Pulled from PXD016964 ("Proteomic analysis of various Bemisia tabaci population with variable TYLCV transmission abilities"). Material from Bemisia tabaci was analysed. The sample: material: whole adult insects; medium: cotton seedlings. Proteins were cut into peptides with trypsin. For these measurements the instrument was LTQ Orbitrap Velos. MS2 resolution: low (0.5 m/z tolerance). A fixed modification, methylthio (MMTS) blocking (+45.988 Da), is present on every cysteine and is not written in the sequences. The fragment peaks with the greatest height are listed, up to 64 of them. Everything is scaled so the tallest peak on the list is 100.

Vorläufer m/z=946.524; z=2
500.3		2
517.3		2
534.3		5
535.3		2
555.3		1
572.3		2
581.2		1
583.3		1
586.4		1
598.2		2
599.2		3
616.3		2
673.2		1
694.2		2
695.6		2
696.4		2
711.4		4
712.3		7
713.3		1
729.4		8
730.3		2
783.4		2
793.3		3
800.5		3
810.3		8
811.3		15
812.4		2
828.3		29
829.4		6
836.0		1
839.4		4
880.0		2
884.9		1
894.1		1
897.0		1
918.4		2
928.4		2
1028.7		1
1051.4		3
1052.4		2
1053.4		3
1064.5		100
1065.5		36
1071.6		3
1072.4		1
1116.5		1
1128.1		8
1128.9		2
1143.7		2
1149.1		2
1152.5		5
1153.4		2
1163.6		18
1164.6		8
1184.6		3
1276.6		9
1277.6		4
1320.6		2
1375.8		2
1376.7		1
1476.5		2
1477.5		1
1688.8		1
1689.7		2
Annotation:
572.3 → y6
839.4 → y9 +PAV
1064.5 → y11 +PQ
1163.6 → y12 +V
1276.6 → y13 +L
1375.8 → y14 +V
616.3 → b6
729.4 → b7 +L
828.3 → b8 +V
1053.4 → b10 +PQ
1320.6 → b13 +PAV
1688.8 → b17
599.2 → b6-NH3
712.3 → b7-NH3
811.3 → b8-NH3
800.5 → a8
810.3 → b8-H2O or y16++
713.3 → b7-NH3 13C
730.3 → b7 13C
812.4 → b8-NH3 13C
829.4 → b8 13C
1065.5 → y11 13C
1164.6 → y12 13C
1277.6 → y13 13C
1376.7 → y14 13C
1689.7 → b17 13C
Candidate: SGENEVLVPQPAVGVVIGK
Est. probability: 0.99
Backbone bonds with an ion: 7 of 18
Observed mass: 1891.033 Da
Residues whose order the peaks leave open: S1-E5, P9-Q10, P11-V13, G14-I17, G18-K19